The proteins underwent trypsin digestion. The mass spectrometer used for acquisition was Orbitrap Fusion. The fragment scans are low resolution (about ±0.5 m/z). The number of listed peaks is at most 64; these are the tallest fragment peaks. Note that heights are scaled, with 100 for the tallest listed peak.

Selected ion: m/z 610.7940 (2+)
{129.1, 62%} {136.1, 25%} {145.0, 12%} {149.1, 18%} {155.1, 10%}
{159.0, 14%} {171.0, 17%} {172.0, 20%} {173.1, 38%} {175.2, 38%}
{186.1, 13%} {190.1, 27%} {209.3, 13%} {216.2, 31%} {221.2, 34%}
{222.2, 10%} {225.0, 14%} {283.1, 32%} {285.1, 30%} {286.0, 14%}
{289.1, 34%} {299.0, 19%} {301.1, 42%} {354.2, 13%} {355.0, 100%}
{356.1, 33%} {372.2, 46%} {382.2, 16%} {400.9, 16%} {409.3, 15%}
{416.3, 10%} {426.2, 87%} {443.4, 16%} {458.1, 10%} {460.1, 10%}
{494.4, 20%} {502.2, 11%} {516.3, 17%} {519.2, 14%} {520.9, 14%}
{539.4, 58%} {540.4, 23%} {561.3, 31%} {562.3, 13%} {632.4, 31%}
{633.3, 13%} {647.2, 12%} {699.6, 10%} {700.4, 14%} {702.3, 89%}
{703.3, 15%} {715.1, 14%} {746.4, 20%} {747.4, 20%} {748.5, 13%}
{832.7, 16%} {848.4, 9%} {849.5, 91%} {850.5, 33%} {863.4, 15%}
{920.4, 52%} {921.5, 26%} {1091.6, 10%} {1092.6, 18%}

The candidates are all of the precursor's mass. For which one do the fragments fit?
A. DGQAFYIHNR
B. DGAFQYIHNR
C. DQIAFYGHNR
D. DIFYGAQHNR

A, which is DGQAFYIHNR. Ion matches (b and y): 11 for A, 7 for B, 3 for C and 4 for D.

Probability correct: 0.99
Ions assigned: {"136.1": "imm Y", "145.0": "a2", "155.1": "b2-H2O", "173.1": "b2", "175.2": "y1", "283.1": "b3-H2O", "289.1": "y2", "301.1": "b3", "354.2": "b4-H2O", "372.2": "b4", "426.2": "y3", "502.2": "b5-NH3", "519.2": "b5", "539.4": "y4", "540.4": "y4 iso1", "702.3": "y5", "703.3": "y5 iso1", "849.5": "y6", "850.5": "y6 iso1", "920.4": "y7", "921.5": "y7 iso1"}